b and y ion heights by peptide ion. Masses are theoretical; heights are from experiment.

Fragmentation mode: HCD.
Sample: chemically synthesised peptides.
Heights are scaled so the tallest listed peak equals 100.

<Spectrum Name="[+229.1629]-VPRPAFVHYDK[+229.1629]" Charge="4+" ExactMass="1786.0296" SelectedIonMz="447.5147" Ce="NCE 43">
<Mz>291.700 329.239 340.226 375.745 376.276 396.216 449.279 471.261 491.303 498.813 567.343 582.393 654.366 750.482 791.425 897.551 996.619</Mz>
<int>20 61 4 38 100 9 77 2 77 28 6 2 38 3 5 11 4</int>
<ion>"b3++" "b1" "b4++" "b5++" "y1" "y4++" "b6++" "b10+++" "y2" "b7++" "b8++" "b3" "y3" "b5" "y4" "b6" "b7"</ion>
</Spectrum>

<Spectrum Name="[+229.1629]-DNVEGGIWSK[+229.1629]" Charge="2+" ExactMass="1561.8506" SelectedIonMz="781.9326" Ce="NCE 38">
<Mz>345.197 376.276 459.240 463.308 558.308 649.387 687.351 744.373 762.471 801.394 819.493 876.514 914.478 1005.557 1100.557 1104.625 1187.589 1218.668</Mz>
<int>91 75 100 84 54 76 54 20 10 72 14 44 42 24 13 6 6 9</int>
<ion>"b1" "y1" "b2" "y2" "b3" "y3" "b4" "b5" "y4" "b6" "y5" "y6" "b7" "y7" "b8" "y8" "b9" "y9"</ion>
</Spectrum>

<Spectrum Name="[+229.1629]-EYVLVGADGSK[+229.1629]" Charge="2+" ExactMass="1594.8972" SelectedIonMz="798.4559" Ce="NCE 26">
<Mz>359.213 376.276 463.308 520.329 522.276 621.345 635.356 706.393 734.429 763.415 833.497 862.483 890.518 961.556 975.567 1074.636 1076.583 1237.699</Mz>
<int>26 13 7 100 24 43 18 13 52 88 73 43 14 12 42 16 73 17</int>
<ion>"b1" "y1" "y2" "y3" "b2" "b3" "y4" "y5" "b4" "y6" "b5" "y7" "b6" "b7" "y8" "y9" "b8" "y10"</ion>
</Spectrum>

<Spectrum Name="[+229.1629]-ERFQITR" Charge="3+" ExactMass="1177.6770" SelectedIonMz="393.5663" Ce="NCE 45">
<Mz>175.119 258.161 276.167 331.695 359.213 389.251 395.724 410.743 515.314 517.309 662.382 664.378 790.441</Mz>
<int>100 32 39 5 42 25 13 3 1 19 11 18 1</int>
<ion>"y1" "b2++" "y2" "b3++" "b1" "y3" "b4++" "y6++" "b2" "y4" "b3" "y5" "b4"</ion>
</Spectrum>

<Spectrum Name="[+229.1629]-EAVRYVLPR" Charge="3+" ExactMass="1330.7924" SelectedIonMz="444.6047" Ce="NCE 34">
<Mz>175.119 272.172 343.213 359.213 385.256 402.248 424.745 430.250 451.782 474.279 484.324 487.301 529.318 530.821 579.348 647.388</Mz>
<int>60 50 100 25 55 15 25 75 5 65 45 45 30 90 15 45</int>
<ion>"y1" "y2" "b4++" "b1" "y3" "y6++" "b5++" "b2" "y7++" "b6++" "y4" "y8++" "b3" "b7++" "b8++" "y5"</ion>
</Spectrum>

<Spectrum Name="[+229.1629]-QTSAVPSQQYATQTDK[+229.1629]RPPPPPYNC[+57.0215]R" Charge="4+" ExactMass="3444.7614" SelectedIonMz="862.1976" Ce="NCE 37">
<Mz>175.119 335.150 358.229 403.684 452.211 459.276 500.737 537.631 546.308 549.263 617.346 627.314 652.342 709.309 709.704 716.414 764.058 783.757 805.943 806.744 849.431 863.456 878.441 900.499 903.414 910.792 913.980 978.010 996.505 1028.557 1064.052 1091.224 1097.520 1145.584 1156.616 1209.613 1273.642 1317.158 1365.685</Mz>
<int>10 2 10 2 2 6 2 40 14 5 70 2 1 3 3 100 6 8 41 1 5 2 2 7 8 14 6 3 2 20 22 2 42 18 3 10 3 5 12</int>
<ion>"y1" "y2" "b1" "y6++" "y7++" "b2" "y8++" "y11+++" "b3" "y9++" "b4" "y10++" "y14+++" "y5" "y16+++" "b5" "y17+++" "b17+++" "y11++" "y18+++" "y19+++" "y12++" "y20+++" "b7" "y7" "y21+++" "y13++" "y14++" "y24+++" "b8" "y16++" "b25+++" "y9" "y17++" "b9" "y18++" "y19++" "y20++" "y21++"</ion>
</Spectrum>

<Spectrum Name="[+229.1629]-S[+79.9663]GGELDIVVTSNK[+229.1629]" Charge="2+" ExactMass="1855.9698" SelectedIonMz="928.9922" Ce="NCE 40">
<Mz>376.276 397.169 454.190 490.319 511.211 577.351 640.254 678.398 753.338 777.467 868.365 876.535 981.449 989.619 1080.518 1104.646 1217.730</Mz>
<int>100 25 7 36 9 56 20 78 11 57 35 31 8 24 7 9 5</int>
<ion>"y1" "b1" "b2" "y2" "b3" "y3" "b4" "y4" "b5" "y5" "b6" "y6" "b7" "y7" "b8" "y8" "y9"</ion>
</Spectrum>

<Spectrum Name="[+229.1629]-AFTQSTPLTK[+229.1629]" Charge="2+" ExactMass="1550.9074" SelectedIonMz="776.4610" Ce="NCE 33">
<Mz>301.207 376.276 448.276 477.323 549.323 590.407 677.382 687.460 764.414 788.508 865.462 875.540 1003.599 1075.599 1104.646 1176.646 1251.715</Mz>
<int>42 34 34 25 23 3 28 100 32 21 45 27 11 9 18 9 14</int>
<ion>"b1" "y1" "b2" "y2" "b3" "y3" "b4" "y4" "b5" "y5" "b6" "y6" "y7" "b8" "y8" "b9" "y9"</ion>
</Spectrum>